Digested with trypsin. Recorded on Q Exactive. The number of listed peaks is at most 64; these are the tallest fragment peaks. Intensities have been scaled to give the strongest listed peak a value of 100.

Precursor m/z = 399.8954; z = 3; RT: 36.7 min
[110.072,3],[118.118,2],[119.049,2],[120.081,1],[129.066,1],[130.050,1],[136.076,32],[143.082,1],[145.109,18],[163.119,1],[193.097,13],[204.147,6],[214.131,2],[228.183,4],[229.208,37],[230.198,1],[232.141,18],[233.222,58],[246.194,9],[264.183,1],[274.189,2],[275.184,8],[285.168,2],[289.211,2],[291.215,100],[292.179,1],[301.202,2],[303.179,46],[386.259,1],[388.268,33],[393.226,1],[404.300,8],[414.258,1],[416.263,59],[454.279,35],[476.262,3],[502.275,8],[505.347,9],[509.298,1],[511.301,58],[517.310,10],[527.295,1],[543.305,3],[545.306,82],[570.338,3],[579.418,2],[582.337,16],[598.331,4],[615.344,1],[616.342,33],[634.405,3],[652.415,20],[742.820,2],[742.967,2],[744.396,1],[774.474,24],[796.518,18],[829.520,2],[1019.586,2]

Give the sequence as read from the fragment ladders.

A precursor at m/z 399.8954 with charge 3+ means a neutral mass of 1196.664 Da.

In the y series, reading runs from the C-terminus and begins at water plus a proton (19.018):
y1 291.215: +272.197 = K(+144.10)
y2 454.279: +163.064 = Y
y3 511.301: +57.022 = G
y4 582.337: +71.036 = A
Subtracting the last y ion from MH+: 615.33 = a gap that this step does not resolve

b ions, from the N-terminus, starting at a proton (1.007):
b1 232.141: +231.134 = S with the terminal +144.10
b2 303.179: +71.038 = A
b3 416.263: +113.084 = L/I
b4 545.306: +129.043 = E
b5 616.342: +71.036 = A
b(n) 744.396: +128.054 = tentatively Q, or A + G, order unknown
From the last b ion to the whole peptide (MH+ - H2O): 435.27 = tentatively K(+144.10) + Y, order unknown

The matching peptide is [+144.1021]-SALEAAGYK[+144.1021]; 1196.664 Da is its calculated mass. The steps do not tell L from I, so the letters chosen there are not shown by the ladders.

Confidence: almost certain
Ion assignments: {"291.215": "y1 +K[+144.1021]", "454.279": "y2 +Y", "511.301": "y3 +G", "582.337": "y4 +A", "232.141": "b1 +[+144.1021]-S", "303.179": "b2 +A", "416.263": "b3 +L", "545.306": "b4 +E", "616.342": "b5 +A", "744.396": "b7 +AG", "274.189": "y1-NH3", "285.168": "b2-H2O", "527.295": "b4-H2O", "598.331": "b5-H2O", "204.147": "a1", "275.184": "a2", "388.268": "a3", "517.310": "a4", "129.066": "int AG", "143.082": "int AA", "136.076": "Y immonium", "145.109": "whole tag"}